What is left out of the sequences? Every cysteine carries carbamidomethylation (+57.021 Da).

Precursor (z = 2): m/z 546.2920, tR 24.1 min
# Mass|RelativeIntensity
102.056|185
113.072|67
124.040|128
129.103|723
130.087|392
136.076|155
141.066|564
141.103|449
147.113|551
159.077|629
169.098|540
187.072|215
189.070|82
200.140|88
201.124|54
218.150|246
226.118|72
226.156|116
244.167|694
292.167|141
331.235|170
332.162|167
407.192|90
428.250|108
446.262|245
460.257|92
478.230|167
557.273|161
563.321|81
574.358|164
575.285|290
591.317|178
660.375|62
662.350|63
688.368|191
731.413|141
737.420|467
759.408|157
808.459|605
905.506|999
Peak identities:
- y1 +K, 147.113
- y2 +A, 218.150
- y3 +I, 331.235
- y4 +D, 446.262
- y5 +K, 574.358
- y6 +Y, 737.420
- y7 +A, 808.459
- y8 +P, 905.506
- b2 +GE, 187.072
- y1-H2O, 129.103
- y1-NH3, 130.087
- y2-H2O, 200.140
- y2-NH3, 201.124
- y4-H2O, 428.250
- a2, 159.077
- int. PA-CO, 141.103
- int. PA, 169.098
- int. YK, 292.167
- int. PAY, 332.162
- int. YKD, 407.192
- int. PAYK, 460.257
- int. AYKD, 478.230
- int. PAYKD, 575.285
- int. PAYKDI, 688.368
- E immonium, 102.056
- Y immonium, 136.076
Interpretation: GEPAYKDIAK (99%)
Modifications: none | Elemental formula: C49H78N12O16 | Calculated mass: 1090.5659 Da | Precursor error: +3.3 ppm | Intensity explained: 76% | Observed mass: 1090.569 Da | Residues whose order the peaks leave open: G1-E2

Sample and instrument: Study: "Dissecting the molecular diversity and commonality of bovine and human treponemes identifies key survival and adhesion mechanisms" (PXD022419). The sample: organism: Treponema sp. T19; material: cell pellet. Digested with trypsin. Instrument | Q Exactive.